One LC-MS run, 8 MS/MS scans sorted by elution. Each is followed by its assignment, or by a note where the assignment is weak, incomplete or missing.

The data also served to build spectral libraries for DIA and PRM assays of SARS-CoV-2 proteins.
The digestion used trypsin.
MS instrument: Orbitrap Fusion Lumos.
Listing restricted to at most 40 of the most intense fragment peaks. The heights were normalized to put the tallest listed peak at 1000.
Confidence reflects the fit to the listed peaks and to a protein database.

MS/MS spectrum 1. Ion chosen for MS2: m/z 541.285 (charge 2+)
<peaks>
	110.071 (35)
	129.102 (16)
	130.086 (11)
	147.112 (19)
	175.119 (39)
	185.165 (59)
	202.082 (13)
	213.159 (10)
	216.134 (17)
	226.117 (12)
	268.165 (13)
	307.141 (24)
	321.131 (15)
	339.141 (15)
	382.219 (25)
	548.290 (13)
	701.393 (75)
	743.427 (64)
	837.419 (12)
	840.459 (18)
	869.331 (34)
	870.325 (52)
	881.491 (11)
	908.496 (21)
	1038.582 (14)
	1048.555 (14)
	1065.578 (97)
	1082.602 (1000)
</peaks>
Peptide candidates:
1) SNHPGLLSEK (prob. 0.60)
Matched peaks: 110.071 immonium H, 129.102 y1-18, 130.086 y1-17, 147.112 y1, 202.082 b2, 321.131 b3-18, 339.141 b3, 743.427 y7

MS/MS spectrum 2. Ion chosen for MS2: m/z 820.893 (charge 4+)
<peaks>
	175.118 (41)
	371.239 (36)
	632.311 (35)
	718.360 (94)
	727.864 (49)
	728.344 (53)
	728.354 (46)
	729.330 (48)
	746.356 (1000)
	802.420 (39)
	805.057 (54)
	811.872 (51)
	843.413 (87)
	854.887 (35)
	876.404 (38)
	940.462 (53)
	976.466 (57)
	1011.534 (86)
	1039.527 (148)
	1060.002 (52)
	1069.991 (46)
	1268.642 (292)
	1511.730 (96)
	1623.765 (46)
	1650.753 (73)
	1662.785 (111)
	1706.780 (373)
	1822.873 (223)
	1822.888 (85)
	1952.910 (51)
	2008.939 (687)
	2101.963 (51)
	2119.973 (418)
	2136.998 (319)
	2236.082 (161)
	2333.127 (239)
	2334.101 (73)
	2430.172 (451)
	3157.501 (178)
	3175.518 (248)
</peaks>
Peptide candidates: unassigned

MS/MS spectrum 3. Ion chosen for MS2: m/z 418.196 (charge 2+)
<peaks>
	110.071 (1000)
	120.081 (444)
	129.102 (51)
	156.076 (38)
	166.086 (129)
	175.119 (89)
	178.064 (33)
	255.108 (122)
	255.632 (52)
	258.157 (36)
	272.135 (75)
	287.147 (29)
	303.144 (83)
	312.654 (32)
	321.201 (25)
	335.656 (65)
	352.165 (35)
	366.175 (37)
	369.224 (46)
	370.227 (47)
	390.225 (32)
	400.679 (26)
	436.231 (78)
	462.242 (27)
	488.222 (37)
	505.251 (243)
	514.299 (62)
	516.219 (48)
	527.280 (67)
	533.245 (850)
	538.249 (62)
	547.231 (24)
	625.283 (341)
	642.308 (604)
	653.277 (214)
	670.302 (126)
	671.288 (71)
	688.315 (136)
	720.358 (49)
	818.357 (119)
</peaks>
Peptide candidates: no confident match

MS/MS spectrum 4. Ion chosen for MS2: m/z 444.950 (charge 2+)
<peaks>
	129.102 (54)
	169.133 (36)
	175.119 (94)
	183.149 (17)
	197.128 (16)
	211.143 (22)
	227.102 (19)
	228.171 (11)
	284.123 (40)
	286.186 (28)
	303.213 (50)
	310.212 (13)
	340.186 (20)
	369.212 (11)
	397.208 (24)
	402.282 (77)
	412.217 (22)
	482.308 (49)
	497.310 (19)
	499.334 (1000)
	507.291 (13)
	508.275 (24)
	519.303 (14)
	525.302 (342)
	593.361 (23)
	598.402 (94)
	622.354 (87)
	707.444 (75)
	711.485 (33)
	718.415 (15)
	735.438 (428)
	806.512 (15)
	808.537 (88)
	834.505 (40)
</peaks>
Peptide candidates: not identified

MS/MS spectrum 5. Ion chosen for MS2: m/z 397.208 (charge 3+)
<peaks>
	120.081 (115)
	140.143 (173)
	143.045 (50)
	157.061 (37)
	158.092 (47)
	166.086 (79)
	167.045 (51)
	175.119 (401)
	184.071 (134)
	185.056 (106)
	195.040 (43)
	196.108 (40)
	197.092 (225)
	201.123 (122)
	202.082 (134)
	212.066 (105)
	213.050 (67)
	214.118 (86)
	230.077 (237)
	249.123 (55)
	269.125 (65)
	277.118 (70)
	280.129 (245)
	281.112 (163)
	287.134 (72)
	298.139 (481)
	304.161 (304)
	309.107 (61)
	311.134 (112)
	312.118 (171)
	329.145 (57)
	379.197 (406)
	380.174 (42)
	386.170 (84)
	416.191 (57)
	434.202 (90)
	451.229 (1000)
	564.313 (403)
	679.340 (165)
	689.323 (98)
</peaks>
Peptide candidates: none found

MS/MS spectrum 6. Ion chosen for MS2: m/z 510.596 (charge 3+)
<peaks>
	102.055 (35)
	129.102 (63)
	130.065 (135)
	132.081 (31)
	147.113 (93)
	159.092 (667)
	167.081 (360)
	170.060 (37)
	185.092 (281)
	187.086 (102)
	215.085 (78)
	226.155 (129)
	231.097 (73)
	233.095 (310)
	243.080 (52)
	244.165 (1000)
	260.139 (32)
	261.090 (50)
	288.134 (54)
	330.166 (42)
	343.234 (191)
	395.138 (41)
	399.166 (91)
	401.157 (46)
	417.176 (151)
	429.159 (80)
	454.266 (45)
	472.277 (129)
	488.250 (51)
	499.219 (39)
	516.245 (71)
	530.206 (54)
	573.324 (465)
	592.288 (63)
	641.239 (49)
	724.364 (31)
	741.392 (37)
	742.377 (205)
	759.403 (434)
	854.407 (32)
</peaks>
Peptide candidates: no reliable match

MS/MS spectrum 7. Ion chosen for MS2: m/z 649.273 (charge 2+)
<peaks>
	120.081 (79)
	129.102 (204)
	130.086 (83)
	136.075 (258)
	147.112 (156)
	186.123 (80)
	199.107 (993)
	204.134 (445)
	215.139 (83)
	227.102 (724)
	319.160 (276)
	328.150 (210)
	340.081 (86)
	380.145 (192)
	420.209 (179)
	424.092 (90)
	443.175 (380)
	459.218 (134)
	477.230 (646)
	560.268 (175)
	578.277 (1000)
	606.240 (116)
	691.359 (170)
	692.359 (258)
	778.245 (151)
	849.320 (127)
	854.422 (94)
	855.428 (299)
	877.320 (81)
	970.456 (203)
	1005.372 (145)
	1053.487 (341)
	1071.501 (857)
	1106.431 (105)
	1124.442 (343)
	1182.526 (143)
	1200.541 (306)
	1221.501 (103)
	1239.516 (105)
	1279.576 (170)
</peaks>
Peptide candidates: unknown

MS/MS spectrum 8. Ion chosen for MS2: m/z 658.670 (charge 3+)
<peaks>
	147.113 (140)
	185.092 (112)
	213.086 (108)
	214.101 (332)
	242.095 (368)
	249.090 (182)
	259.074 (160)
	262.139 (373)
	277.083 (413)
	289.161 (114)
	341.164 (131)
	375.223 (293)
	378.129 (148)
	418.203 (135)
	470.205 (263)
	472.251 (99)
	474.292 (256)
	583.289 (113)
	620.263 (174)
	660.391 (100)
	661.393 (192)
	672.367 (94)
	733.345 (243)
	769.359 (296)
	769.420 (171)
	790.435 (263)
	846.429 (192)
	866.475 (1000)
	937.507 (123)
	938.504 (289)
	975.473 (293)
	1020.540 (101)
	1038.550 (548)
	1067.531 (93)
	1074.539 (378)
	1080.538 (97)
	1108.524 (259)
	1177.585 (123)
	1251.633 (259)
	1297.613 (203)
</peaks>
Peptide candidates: unknown